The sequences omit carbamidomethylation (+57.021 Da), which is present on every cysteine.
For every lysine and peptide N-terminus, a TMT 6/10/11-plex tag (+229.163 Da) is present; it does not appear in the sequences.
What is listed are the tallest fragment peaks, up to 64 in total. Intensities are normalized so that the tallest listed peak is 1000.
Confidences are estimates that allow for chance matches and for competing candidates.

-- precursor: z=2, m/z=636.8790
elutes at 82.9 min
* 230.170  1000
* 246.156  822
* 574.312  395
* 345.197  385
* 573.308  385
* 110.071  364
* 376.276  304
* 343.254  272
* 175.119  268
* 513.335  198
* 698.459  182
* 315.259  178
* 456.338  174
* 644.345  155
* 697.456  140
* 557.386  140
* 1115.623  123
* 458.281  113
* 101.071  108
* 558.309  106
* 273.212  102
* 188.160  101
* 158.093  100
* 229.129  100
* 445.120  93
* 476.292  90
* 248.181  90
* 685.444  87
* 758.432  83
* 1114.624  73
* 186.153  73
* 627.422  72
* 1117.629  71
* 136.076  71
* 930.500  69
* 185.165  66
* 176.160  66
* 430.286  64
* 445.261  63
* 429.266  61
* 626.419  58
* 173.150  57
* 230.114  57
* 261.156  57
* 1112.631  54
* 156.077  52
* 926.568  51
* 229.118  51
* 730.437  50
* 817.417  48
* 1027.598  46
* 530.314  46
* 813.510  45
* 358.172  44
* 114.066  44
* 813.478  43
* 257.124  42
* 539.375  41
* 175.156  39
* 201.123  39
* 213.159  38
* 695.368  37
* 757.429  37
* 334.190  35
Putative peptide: IITQQVDAR (almost certain, 99%)
Elemental formula: C52[13C]4H98N15[15N]O17
Error: +2.7 ppm
Explained intensity: 42%
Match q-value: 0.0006
Organism: Homo sapiens
Termini: one end was not made by the enzyme
Residues whose order the peaks leave open: V6-D7
Peak assignments: intact tag = 230.170, y2 = 246.156, b1 = 343.254, y1 = 175.119, a1 = 315.259, b2 = 456.338, b3 = 557.386, imm(Q) = 101.071, y1-NH3 = 158.093, y2-NH3 = 229.129, b4 = 685.444, y8 = 930.500, y7 = 817.417, b7 = 1027.598, b5 = 813.510, internal TQQ = 358.172, b3-H2O = 539.375

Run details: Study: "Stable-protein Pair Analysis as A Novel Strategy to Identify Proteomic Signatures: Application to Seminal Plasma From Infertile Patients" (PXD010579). The biological source of the sample is Homo sapiens. The sample: material: seminal plasma. The peptides result from digestion with trypsin. Mass spectrometer LTQ Orbitrap Velos, fragmentation HCD.